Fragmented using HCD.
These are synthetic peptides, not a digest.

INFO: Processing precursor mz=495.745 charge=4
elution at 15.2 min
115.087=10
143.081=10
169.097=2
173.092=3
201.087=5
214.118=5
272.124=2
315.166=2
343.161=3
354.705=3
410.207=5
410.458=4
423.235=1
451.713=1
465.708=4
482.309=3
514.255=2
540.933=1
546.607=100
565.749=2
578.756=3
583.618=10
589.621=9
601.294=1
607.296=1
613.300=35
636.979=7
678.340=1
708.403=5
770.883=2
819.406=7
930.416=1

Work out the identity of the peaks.
* 482.309 = y4
* 708.403 = y6 +PE
* 354.705 = y6²⁺
* 423.235 = y7²⁺ +H
* 678.340 = y11²⁺
* 770.883 = y14²⁺ +GGA
* 514.255 = y14³⁺
* 819.406 = y15²⁺ +P
* 546.607 = y15³⁺
* 589.621 = y16³⁺ +E
* 613.300 = y17³⁺ +A
* 636.979 = y18³⁺ +A
* 143.081 = b2 +AA
* 214.118 = b3 +A
* 343.161 = b4 +E
* 115.087 = a2
* 315.166 = a4
* 173.092 = internal AE-CO
* 201.087 = internal AE
* 272.124 = internal AAE

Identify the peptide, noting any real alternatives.
AAAEPGGAGC[Carbamidomethyl]RHHPEPIPR
Certainty: 99%

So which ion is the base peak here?
What appears at m/z 546.607 is y15³⁺, namely the last 15 residues (PGGAGCRHHPEPIPR), charge 3+.

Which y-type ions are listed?
y4, y6, y7, y11, y14, y15, y16, y17 and y18.

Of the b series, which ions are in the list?
b2, b3 and b4.